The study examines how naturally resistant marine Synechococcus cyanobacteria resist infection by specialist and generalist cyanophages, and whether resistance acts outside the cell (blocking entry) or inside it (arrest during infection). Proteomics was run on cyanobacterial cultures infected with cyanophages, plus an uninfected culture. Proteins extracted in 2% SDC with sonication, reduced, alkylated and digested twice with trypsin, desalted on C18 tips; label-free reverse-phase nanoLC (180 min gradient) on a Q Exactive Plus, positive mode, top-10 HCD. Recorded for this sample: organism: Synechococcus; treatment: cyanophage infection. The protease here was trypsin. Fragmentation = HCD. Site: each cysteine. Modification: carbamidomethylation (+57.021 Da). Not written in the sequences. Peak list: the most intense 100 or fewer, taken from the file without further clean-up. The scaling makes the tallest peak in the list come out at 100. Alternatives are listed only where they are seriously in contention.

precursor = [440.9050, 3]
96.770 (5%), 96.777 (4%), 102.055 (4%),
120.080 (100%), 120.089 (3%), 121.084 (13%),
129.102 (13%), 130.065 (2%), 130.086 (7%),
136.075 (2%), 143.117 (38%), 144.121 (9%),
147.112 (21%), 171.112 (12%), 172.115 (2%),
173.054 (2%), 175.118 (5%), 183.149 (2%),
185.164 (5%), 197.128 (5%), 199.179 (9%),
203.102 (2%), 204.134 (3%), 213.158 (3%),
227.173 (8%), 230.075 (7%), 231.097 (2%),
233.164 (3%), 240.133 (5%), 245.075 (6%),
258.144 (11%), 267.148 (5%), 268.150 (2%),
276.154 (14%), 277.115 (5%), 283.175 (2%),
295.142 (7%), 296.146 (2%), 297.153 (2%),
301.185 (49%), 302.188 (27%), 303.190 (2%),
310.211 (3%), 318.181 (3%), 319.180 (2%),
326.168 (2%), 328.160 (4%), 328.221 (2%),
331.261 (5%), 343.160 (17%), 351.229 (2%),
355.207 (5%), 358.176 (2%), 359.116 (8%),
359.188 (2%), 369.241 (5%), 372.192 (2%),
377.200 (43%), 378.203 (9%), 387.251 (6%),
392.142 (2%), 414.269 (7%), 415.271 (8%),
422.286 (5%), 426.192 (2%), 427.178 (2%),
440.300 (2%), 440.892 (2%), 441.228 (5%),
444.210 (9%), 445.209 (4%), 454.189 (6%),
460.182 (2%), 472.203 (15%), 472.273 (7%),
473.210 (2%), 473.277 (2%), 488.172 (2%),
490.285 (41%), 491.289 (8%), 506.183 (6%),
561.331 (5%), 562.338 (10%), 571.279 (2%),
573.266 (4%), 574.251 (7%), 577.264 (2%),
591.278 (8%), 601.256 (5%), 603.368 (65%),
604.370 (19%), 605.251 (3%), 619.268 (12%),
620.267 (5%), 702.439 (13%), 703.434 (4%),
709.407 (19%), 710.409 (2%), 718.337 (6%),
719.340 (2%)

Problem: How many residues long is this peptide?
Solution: Number of residues: 12.

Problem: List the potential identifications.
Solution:
1. LGGDEFVLLTEK	0.99

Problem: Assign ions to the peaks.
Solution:
120.08  Imm-F
603.37  y5+
377.20  y3+
490.29  y4+
143.12  a2+
147.11  y1+
604.37  y5+ M+1
343.16  b4+
472.20  b5+
276.15  y2+
121.08  Imm-F M+1
702.44  y6+
129.10  y1-H2O+
619.27  b6+
171.11  b2+
258.14  y2-H2O+
378.20  y3+ M+1
199.18  LL-CO internal
144.12  a2+ M+1
491.29  y4+ M+1
227.17  LL internal
591.28  a6+
359.12  GGDE internal
130.09  y1-NH3+
230.08  GGD internal
472.27  y4-H2O+
245.08  DE internal
454.19  b5-H2O+
718.34  b7+
601.26  b6-H2O+
620.27  b6+ M+1
185.16  VL-CO internal
277.12  EF internal
102.06  Imm-E
310.21  LLT-H2O internal
213.16  VL internal
473.21  b5+ M+1
328.22  LLT internal
359.19  y3-H2O+
203.10  TE-CO internal
719.34  b7+ M+1
473.28  y4-H2O+ M+1
173.05  GD internal
172.12  b2+ M+1
130.07  y2-NH3++
231.10  TE internal
392.14  DEF internal

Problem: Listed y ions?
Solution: y1, y2, y3, y4, y5 and y6.

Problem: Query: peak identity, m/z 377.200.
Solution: The annotation at m/z 377.200 is y3+, which stands for the last 3 residues (TEK), charge 1+.

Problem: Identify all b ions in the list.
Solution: b2, b4, b5, b6 and b7.